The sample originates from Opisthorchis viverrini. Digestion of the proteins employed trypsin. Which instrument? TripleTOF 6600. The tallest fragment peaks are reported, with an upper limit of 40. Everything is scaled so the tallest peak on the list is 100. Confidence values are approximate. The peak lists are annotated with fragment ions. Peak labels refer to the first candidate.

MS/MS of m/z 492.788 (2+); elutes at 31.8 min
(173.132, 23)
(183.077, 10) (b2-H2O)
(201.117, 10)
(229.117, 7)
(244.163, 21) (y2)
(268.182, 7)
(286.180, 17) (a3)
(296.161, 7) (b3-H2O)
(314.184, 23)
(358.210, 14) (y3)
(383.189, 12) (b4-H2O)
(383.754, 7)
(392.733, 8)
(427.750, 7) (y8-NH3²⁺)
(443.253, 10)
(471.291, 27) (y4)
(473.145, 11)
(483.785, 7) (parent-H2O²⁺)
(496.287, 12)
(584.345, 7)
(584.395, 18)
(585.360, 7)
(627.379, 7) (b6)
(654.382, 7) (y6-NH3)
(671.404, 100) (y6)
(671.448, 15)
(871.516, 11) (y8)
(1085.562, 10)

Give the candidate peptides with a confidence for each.
[+42.0106]-ASISILNPK, 99%

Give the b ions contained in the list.
b6.

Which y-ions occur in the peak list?
y2, y3, y4, y6 and y8.